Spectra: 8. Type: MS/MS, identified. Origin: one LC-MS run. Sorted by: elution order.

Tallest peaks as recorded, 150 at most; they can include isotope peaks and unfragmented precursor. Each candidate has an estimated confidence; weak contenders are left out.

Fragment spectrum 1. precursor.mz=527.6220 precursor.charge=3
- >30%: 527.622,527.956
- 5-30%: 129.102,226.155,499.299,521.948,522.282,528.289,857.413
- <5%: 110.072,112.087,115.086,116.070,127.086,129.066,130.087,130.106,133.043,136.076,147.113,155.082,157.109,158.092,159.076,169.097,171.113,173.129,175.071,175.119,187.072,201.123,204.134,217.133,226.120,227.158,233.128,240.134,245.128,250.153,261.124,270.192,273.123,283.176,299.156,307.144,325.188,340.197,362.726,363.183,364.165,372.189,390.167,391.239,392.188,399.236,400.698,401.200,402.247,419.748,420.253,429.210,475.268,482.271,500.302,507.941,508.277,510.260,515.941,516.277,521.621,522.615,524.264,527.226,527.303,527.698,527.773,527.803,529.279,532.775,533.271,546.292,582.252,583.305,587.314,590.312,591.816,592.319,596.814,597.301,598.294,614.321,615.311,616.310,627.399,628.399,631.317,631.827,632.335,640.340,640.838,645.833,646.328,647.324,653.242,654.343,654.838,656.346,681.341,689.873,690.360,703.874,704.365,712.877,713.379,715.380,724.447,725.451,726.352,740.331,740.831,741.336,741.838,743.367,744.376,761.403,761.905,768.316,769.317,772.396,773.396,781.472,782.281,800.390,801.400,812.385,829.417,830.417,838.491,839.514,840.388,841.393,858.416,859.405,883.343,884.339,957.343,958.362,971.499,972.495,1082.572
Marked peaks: 527.622 = parent(3+); 499.299 = y5; 857.413 = b8; 521.948 = parent-NH3(3+); 226.155 = int. PK; 522.282 = parent-NH3(3+) M+1; 175.119 = y1; 500.302 = y5 M+1; 858.416 = b8 M+1; 724.447 = y7; 615.311 = b5; 838.491 = y9; 743.367 = b6; 800.390 = b7; 250.153 = y5(2+); 829.417 = a8; 521.621 = parent-H2O(3+); 402.247 = y4; 597.301 = b5-H2O; 840.388 = b8-NH3; 419.748 = y9(2+); 399.236 = b3; 391.239 = y8(2+); 400.698 = b7(2+); 627.399 = y6; 712.877 = y14(2+); 522.615 = parent-NH3(3+) M+2; 362.726 = y7(2+); 283.176 = int. GPK; 482.271 = y5-NH3; 703.874 = b14(2+); 781.472 = y8; 713.379 = y14(2+) M+1; 420.253 = y9(2+) M+1; 155.082 = int. GP; 654.343 = b13(2+); 801.400 = b7 M+1; 591.816 = y12(2+); 158.092 = y1-NH3; 363.183 = b6-H2O(2+); 226.120 = int. PGA; 171.113 = int. AV; 772.396 = a7; 744.376 = b6 M+1; 532.775 = b10-H2O(2+); 616.310 = b5 M+1; 270.192 = b2; 830.417 = a8 M+1; 127.086 = b2-NH3(2+); 227.158 = int. PK M+1; 725.451 = y7 M+1; 587.314 = a5; 325.188 = int. PGAV; 704.365 = y14-NH3(2+); 841.393 = b8-NH3 M+1; 392.188 = b7-NH3(2+); 157.109 = y1-H2O; 590.312 = b11(2+); 129.066 = int. GA; 372.189 = b6(2+); 429.210 = b8(2+); 475.268 = y10-NH3(2+); 773.396 = a7 M+1; 299.156 = b5-H2O(2+); 401.200 = b7(2+) M+1; 592.319 = y12(2+) M+1; 340.197 = int. GGPK; 628.399 = y6 M+1; 112.087 = immonium R-NH3; 583.305 = y12-NH3(2+)
Leading candidate: RLEESQGGPKPGAVR
Match probability: 99%
Calculated mass: 1579.8431 Da | Matched intensity: 59% | Bonds covered: 12 of 14 | Order not fixed by the main ion series: E4-S5, G12-A13

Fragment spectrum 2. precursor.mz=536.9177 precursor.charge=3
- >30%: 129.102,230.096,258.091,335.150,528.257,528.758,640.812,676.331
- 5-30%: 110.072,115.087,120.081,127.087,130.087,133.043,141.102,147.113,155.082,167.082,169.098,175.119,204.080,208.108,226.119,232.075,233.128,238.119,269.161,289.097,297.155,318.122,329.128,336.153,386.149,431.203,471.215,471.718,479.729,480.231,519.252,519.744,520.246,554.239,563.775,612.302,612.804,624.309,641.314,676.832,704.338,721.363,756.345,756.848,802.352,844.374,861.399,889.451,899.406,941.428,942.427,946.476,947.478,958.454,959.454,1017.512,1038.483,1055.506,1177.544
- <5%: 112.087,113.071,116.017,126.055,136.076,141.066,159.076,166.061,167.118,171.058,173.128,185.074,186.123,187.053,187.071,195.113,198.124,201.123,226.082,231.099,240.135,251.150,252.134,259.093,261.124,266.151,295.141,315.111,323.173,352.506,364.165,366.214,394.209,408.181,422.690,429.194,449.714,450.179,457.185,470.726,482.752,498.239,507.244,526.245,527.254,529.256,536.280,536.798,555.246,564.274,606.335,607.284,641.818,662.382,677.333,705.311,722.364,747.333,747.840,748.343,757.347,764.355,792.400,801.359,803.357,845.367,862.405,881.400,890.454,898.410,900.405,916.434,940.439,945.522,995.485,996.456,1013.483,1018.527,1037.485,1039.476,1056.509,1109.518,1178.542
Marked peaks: 335.150 = y2; 528.257 = y9(2+); 258.091 = b2; 230.096 = a2; 640.812 = y12(2+); 528.758 = y9(2+) M+1; 676.331 = y13(2+); 479.729 = y8(2+); 519.744 = y9-NH3(2+); 756.345 = y14(2+); 641.314 = y12(2+) M+1; 676.832 = y13(2+) M+1; 226.119 = int. AGP; 471.215 = y8-NH3(2+); 612.302 = y11(2+); 133.043 = immonium C(cam); 941.428 = y8-NH3; 204.080 = int. C(+57.02)A-CO; 844.374 = y7-NH3; 756.848 = y14(2+) M+1; 1038.483 = y9-NH3; 289.097 = int. C(+57.02)AG; 175.119 = y1; 329.128 = b3; 958.454 = y8; 520.246 = y9-NH3(2+) M+1; 169.098 = int. PA; 336.153 = y2 M+1; 563.775 = y10(2+); 480.231 = y8(2+) M+1; 1055.506 = y9; 431.203 = y7(2+); 612.804 = y11(2+) M+1; 232.075 = int. C(+57.02)A; 155.082 = int. GP; 861.399 = y7; 471.718 = y8-NH3(2+) M+1; 141.102 = int. PA-CO; 386.149 = b4; 554.239 = b6; 127.087 = int. GP-CO; 624.309 = int. PPASRD; 297.155 = int. AGPA; 519.252 = y9-H2O(2+); 959.454 = y8 M+1; 318.122 = y2-NH3; 942.427 = y8-NH3 M+1; 422.690 = y7-NH3(2+); 450.179 = y3; 195.113 = int. PP; 564.274 = y10(2+) M+1; 231.099 = a2 M+1; 259.093 = b2 M+1; 529.256 = y9(2+) M+2; 112.087 = immonium R-NH3; 141.066 = int. AS-H2O; 526.245 = a6; 606.335 = int. PPPASR; 1056.509 = y9 M+1; 527.254 = int. PASRD; 641.818 = y12(2+) M+2; 916.434 = b10; 1109.518 = y10-NH3; 470.726 = y8-H2O(2+); 167.118 = int. PP-CO; 677.333 = y13(2+) M+2; 862.405 = y7 M+1; 323.173 = int. GPAP; 159.076 = int. AS; 555.246 = b6 M+1; 266.151 = int. PAP; 940.439 = y8-H2O; 757.347 = y14(2+) M+2; 1037.485 = y9-H2O
Leading candidate: PC(+57.02)AGPAPPPASRDC(+57.02)R
Match probability: 99%
Calculated mass: 1607.7297 Da | Matched intensity: 71% | Bonds covered: 12 of 14 | Order not fixed by the main ion series: P9-A10, S11-R12

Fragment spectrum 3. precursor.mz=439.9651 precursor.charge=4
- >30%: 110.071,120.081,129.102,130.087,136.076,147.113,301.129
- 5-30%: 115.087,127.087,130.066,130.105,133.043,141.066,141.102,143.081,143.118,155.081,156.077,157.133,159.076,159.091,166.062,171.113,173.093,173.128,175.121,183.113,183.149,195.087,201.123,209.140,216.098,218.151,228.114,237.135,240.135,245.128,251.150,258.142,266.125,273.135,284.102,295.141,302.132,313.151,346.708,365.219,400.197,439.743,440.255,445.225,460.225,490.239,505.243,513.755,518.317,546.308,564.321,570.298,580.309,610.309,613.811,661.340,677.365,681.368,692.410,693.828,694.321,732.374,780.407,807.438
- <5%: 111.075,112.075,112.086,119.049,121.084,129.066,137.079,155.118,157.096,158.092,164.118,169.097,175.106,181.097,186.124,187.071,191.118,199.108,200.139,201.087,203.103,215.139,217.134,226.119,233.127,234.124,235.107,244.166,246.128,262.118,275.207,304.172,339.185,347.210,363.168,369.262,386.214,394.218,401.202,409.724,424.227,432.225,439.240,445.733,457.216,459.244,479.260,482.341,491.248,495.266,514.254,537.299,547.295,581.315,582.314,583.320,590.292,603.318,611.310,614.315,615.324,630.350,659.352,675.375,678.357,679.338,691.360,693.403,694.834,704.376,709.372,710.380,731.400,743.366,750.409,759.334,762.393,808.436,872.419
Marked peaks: 110.071 = immonium H; 115.087 = a2; 175.121 = y1; 693.828 = y11(2+); 613.811 = y10(2+); 513.755 = y8(2+); 133.043 = immonium C(cam); 143.081 = b2; 445.225 = y7(2+); 505.243 = y8-NH3(2+); 570.298 = y9(2+); 460.225 = y4; 759.334 = y6-NH3; 514.254 = y8(2+) M+1; 743.366 = y12(2+); 614.315 = y10(2+) M+1; 112.086 = immonium R-NH3; 872.419 = y7-NH3; 158.092 = y1-NH3; 111.075 = immonium H M+1
Leading candidate: AAEVC(+57.02)SLHLC(+57.02)RNNGR
Match probability: 99%
Calculated mass: 1755.8257 Da | Matched intensity: 15% | Bonds covered: 9 of 14 | Order not fixed by the main ion series: L9-R11, N12-G14
Likely interfering peptide: YHVWTKGHAPTNFAK (4+, m/z 439.98): 147.113 = y1; 218.151 = y2; 301.129 = b2; 365.219 = y3; 400.197 = b3; 479.260 = y4; 580.309 = y5; 677.365 = y6

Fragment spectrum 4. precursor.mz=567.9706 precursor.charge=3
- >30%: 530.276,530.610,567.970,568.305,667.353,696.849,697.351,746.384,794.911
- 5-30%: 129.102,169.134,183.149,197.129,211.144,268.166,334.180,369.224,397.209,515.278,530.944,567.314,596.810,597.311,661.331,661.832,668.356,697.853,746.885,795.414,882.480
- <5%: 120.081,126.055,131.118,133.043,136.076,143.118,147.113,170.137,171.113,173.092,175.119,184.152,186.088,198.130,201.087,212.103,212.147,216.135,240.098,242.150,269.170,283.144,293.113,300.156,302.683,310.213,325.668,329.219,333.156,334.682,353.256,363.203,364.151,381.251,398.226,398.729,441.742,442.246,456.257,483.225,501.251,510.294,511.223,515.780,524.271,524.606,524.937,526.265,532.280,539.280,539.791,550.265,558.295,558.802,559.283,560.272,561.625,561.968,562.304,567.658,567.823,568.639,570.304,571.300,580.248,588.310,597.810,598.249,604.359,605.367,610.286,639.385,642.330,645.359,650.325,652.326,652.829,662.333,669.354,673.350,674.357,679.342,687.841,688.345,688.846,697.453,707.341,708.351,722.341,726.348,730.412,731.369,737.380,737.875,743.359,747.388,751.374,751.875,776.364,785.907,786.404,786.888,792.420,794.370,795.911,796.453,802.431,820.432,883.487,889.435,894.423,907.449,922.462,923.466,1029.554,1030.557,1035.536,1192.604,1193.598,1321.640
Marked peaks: 530.276 = y14(3+); 696.849 = y12(2+); 530.610 = y14(3+) M+1; 697.351 = y12(2+) M+1; 746.384 = y13(2+); 667.353 = y6; 794.911 = y14(2+); 568.305 = parent(3+) M+1; 567.970 = parent(3+); 746.885 = y13(2+) M+1; 795.414 = y14(2+) M+1; 596.810 = y10(2+); 661.331 = y11(2+); 169.134 = int. PV-CO; 197.129 = int. PV; 597.311 = y10(2+) M+1; 530.944 = y14(3+) M+2; 211.144 = b2; 334.180 = y6(2+); 661.832 = y11(2+) M+1; 515.278 = y9(2+); 668.356 = y6 M+1; 183.149 = a2; 697.853 = y12(2+) M+2; 882.480 = y8; 268.166 = int. PVA; 397.209 = int. PVAE; 369.224 = y3; 568.639 = parent(3+) M+2; 216.135 = int. SK; 1029.554 = y9; 747.388 = y13(2+) M+2; 310.213 = b3; 515.780 = y9(2+) M+1; 652.326 = y11-H2O(2+); 456.257 = y4; 795.911 = y14(2+) M+2; 441.742 = y8(2+); 398.226 = y7(2+); 560.272 = int. PVAEY; 364.151 = int. AEY; 570.304 = y5; 707.341 = int. PVAEYF; 136.076 = immonium Y; 334.682 = y6(2+) M+1; 381.251 = b4; 510.294 = b5; 120.081 = immonium F; 883.487 = y8 M+1; 687.841 = y12-H2O(2+); 652.829 = y11-H2O(2+) M+1; 300.156 = int. VAE; 688.345 = y12-H2O(2+) M+1; 171.113 = int. VA; 662.333 = y11(2+) M+2; 201.087 = int. AE; 1192.604 = y10; 1030.557 = y9 M+1; 561.968 = parent-H2O(3+); 562.304 = parent-H2O(3+) M+1; 673.350 = b6; 442.246 = y8(2+) M+1; 737.380 = y13-H2O(2+); 1193.598 = y10 M+1; 363.203 = int. FSK; 786.404 = y14-NH3(2+); 353.256 = a4; 293.113 = int. EY; 597.810 = y10(2+) M+2; 785.907 = y14-H2O(2+); 212.103 = int. PN; 175.119 = y1; 212.147 = b2 M+1; 143.118 = int. VA-CO; 198.130 = int. PV M+1; 325.668 = y6-NH3(2+); 398.729 = y7(2+) M+1; 669.354 = y6 M+2; 650.325 = y6-NH3; 820.432 = b7; 907.449 = b8; 688.846 = y12-H2O(2+) M+2; 170.137 = int. PV-CO M+1; 526.265 = int. YFSK; 674.357 = b6 M+1; 558.295 = b10-NH3(2+); 173.092 = int. AE-CO; 645.359 = a6; 269.170 = int. PVA M+1; 184.152 = a2 M+1
Leading candidate: IPVAEYFSKPNSPPR
Match probability: 99%
Calculated mass: 1700.8886 Da | Matched intensity: 91% | Bonds covered: 13 of 14 | Order not fixed by the main ion series: none

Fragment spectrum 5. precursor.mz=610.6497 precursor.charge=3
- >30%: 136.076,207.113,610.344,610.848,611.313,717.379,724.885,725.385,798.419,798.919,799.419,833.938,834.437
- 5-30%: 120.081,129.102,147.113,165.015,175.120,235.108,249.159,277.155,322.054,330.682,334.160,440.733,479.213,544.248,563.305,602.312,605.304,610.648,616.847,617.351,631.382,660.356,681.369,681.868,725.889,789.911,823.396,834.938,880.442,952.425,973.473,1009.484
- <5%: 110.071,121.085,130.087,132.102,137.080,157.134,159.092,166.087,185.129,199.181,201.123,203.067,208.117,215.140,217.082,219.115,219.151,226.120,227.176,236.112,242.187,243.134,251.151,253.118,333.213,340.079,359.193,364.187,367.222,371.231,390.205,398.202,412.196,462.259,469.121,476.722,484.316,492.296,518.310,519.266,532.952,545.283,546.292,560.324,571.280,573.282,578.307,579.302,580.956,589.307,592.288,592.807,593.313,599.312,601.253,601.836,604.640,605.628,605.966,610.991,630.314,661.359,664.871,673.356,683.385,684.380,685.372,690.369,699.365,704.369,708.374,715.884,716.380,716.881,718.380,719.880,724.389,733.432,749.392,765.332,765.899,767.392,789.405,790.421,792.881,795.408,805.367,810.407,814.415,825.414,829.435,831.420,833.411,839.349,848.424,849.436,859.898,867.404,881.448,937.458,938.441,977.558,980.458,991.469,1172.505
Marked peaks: 798.419 = y13(2+); 798.919 = y13(2+) M+1; 136.076 = immonium Y; 724.885 = y12(2+); 799.419 = y13(2+) M+2; 207.113 = a2; 834.437 = y14(2+) M+1; 725.385 = y12(2+) M+1; 833.938 = y14(2+); 120.081 = immonium F; 235.108 = b2; 681.369 = y11(2+); 616.847 = y10(2+); 834.938 = y14(2+) M+2; 725.889 = y12(2+) M+2; 681.868 = y11(2+) M+1; 617.351 = y10(2+) M+1; 789.911 = y13-NH3(2+); 175.120 = y1; 610.648 = parent(3+); 208.117 = a2 M+1; 604.640 = parent-H2O(3+); 137.080 = immonium Y M+1; 185.129 = int. IA; 236.112 = b2 M+1; 219.115 = int. AF; 157.134 = int. IA-CO; 217.082 = int. SE; 519.266 = int. TFNR; 715.884 = y12-H2O(2+); 227.176 = int. II; 121.085 = immonium F M+1; 199.181 = int. II-CO
Leading candidate: YAFSENTFNRQIIAR
Match probability: 99%
Calculated mass: 1828.9220 Da | Matched intensity: 50% | Bonds covered: 6 of 14 | Order not fixed by the main ion series: N6-A14

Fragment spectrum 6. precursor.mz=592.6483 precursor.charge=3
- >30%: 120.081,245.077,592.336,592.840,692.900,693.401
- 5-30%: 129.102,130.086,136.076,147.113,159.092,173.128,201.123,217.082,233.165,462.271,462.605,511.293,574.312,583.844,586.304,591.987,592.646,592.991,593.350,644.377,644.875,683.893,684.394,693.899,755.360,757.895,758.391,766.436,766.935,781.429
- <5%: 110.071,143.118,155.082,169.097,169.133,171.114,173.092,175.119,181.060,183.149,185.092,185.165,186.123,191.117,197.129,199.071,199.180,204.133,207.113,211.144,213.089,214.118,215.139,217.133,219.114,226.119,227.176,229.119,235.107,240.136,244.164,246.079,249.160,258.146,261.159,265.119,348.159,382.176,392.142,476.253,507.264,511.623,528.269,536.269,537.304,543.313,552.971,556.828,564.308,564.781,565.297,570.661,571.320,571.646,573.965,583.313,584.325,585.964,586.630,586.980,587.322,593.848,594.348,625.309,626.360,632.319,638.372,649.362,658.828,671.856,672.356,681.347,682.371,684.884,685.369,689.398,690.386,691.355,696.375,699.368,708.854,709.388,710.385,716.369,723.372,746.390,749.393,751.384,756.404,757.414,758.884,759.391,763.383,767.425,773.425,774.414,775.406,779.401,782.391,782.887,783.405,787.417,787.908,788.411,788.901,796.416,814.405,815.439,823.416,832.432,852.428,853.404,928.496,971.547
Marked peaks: 692.900 = y12(2+); 693.401 = y12(2+) M+1; 120.081 = immonium F; 245.077 = b2; 129.102 = y1-H2O; 766.436 = y13(2+); 766.935 = y13(2+) M+1; 217.082 = a2; 462.271 = y12(3+); 644.377 = y11(2+); 592.646 = parent(3+); 147.113 = y1; 462.605 = y12(3+) M+1; 511.293 = y13(3+); 693.899 = y12(2+) M+2; 586.304 = y5-H2O; 684.394 = y12-NH3(2+); 644.875 = y11(2+) M+1; 130.086 = y1-NH3; 201.123 = int. LS; 173.128 = int. LS-CO; 683.893 = y12-H2O(2+); 199.180 = int. IL-CO; 511.623 = y13(3+) M+1; 215.139 = int. TI; 197.129 = int. TI-H2O; 537.304 = y9(2+); 246.079 = b2 M+1; 258.146 = y2-NH3; 586.980 = parent-NH3(3+); 392.142 = b3; 685.369 = b12-H2O(2+); 227.176 = int. IL; 543.313 = b9(2+); 751.384 = b13(2+); 476.253 = y4
Leading candidate: DEFPTILRLSQSNQK
Match probability: 90%
Calculated mass: 1774.9214 Da | Matched intensity: 43% | Bonds covered: 8 of 14 | Order not fixed by the main ion series: D1-E2, T5-I6, L7-L9, S10-Q11, S12-N13

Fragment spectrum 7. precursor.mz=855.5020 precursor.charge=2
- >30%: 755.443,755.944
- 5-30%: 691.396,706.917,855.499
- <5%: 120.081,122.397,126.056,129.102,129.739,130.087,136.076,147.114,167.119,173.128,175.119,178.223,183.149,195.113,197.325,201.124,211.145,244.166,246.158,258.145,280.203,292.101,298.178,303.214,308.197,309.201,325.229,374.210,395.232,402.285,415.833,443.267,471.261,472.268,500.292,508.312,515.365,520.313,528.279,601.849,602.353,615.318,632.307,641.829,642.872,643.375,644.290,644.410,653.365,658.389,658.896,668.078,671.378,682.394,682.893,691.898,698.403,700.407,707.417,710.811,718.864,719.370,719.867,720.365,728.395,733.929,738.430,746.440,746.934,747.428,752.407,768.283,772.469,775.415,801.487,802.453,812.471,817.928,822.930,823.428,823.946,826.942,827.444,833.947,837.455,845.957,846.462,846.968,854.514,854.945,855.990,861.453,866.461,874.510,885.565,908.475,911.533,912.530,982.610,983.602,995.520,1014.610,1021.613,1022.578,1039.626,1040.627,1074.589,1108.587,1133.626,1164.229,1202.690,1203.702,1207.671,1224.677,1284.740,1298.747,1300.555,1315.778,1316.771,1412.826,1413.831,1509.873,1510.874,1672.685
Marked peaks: 755.443 = y13(2+); 755.944 = y13(2+) M+1; 706.917 = y12(2+); 855.499 = parent(2+); 1412.826 = y12; 1039.626 = y9; 1202.690 = y10; 707.417 = y12(2+) M+1; 982.610 = y8; 746.934 = y13-NH3(2+); 308.197 = int. IPP; 173.128 = a2; 471.261 = int. PPIY; 1413.831 = y12 M+1; 746.440 = y13-H2O(2+); 1509.873 = y13; 1203.702 = y10 M+1; 201.124 = b2; 1315.778 = y11; 1040.627 = y9 M+1; 601.849 = y10(2+); 528.279 = int. PPIYG; 658.389 = y11(2+); 1510.874 = y13 M+1; 129.102 = y1-H2O; 298.178 = b3; 183.149 = int. IP-CO; 303.214 = y2; 671.378 = b6; 515.365 = y4; 195.113 = int. PP; 211.145 = int. IP; 395.232 = b4; 1316.771 = y11 M+1; 653.365 = b6-H2O; 772.469 = y6; 644.410 = y5; 147.114 = y1; 602.353 = y10(2+) M+1; 508.312 = b5; 374.210 = int. PIY; 136.076 = immonium Y; 698.403 = y12-NH3(2+); 309.201 = int. IPP M+1; 520.313 = y9(2+); 472.268 = int. PPIY M+1; 130.087 = y1-NH3; 658.896 = y11(2+) M+1; 402.285 = y3; 728.395 = b7; 1021.613 = y9-H2O; 167.119 = int. PP-CO; 1298.747 = y11-NH3; 700.407 = a7
Leading candidate: SIPPIYGPLQELVRK
Match probability: 90%
Calculated mass: 1708.9876 Da | Matched intensity: 87% | Bonds covered: 12 of 14 | Order not fixed by the main ion series: S1-I2, P8-L9

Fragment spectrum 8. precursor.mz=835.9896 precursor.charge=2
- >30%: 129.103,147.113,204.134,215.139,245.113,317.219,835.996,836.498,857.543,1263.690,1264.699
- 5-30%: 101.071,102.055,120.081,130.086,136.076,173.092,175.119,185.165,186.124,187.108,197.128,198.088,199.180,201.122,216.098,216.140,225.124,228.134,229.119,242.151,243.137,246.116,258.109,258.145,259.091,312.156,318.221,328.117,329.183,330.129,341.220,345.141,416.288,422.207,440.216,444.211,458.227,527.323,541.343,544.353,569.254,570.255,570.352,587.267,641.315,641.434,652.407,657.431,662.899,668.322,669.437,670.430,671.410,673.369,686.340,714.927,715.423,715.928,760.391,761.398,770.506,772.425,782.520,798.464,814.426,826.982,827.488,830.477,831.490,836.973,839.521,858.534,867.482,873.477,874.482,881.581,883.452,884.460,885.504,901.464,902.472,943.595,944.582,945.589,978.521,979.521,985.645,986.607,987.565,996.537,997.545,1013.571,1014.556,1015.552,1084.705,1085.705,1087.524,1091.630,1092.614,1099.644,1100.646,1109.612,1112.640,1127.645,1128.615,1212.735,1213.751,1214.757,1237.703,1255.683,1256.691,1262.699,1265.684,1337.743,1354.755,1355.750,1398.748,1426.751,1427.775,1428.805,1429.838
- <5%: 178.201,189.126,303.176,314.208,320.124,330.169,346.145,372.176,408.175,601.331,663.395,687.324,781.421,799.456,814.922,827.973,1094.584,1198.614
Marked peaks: 204.134 = y2; 836.498 = parent(2+) M+1; 215.139 = a2; 317.219 = y3; 129.103 = y1-H2O; 835.996 = parent(2+); 857.543 = y8; 147.113 = y1; 345.141 = int. SQE; 714.927 = y13(2+); 216.098 = int. SQ; 985.645 = y9; 715.423 = y13(2+) M+1; 416.288 = y4; 587.267 = b5; 243.137 = b2; 569.254 = b5-H2O; 1084.705 = y10; 1014.556 = b9; 1213.751 = y11; 544.353 = y5; 827.488 = parent-NH3(2+); 186.124 = y2-H2O; 1127.645 = b10; 312.156 = b3-H2O; 826.982 = parent-H2O(2+); 686.340 = b6; 130.086 = y1-NH3; 101.071 = immonium Q; 996.537 = b9-H2O; 883.452 = b8-H2O; 1085.705 = y10 M+1; 657.431 = y6; 527.323 = y5-NH3; 1099.644 = a10; 341.220 = int. IQV; 901.464 = b8; 814.426 = b7; 225.124 = b2-H2O; 1255.683 = b11; 1100.646 = a10 M+1; 444.211 = int. SQEV; 770.506 = y7; 258.109 = int. QE; 329.183 = int. ISQ; 662.899 = y12-NH3(2+); 1214.757 = y11 M+1; 201.122 = int. IS; 228.134 = int. QV; 997.545 = b9-H2O M+1; 1256.691 = b11 M+1; 668.322 = b6-H2O; 1015.552 = b9 M+1; 242.151 = int. IQ; 884.460 = b8-H2O M+1; 187.108 = y2-NH3; 458.227 = b4; 1337.743 = b12-NH3; 440.216 = b4-H2O; 318.221 = y3 M+1; 198.088 = int. SQ-H2O; 902.472 = b8 M+1; 1237.703 = b11-H2O; 839.521 = y8-H2O; 1109.612 = b10-H2O; 570.255 = b5-H2O M+1; 102.055 = a1; 229.119 = int. EV; 1355.750 = b12 M+1; 715.928 = y13(2+) M+2; 1354.755 = b12; 671.410 = y12(2+); 216.140 = a2 M+1; 346.145 = int. SQE M+1; 314.208 = int. SLI; 330.169 = b3
Leading candidate: EISQEVKSLIQVLGK
Match probability: 99%
Calculated mass: 1669.9614 Da | Matched intensity: 60% | Bonds covered: 13 of 14 | Order not fixed by the main ion series: E1-I2

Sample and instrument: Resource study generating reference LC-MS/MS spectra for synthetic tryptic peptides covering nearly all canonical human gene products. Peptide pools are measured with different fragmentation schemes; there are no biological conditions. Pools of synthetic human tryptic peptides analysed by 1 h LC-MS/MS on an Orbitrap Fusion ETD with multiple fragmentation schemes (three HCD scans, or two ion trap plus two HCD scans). Sample conditions: run type: standard. Spectra were acquired by HCD fragmentation. These are synthetic peptides, not a digest.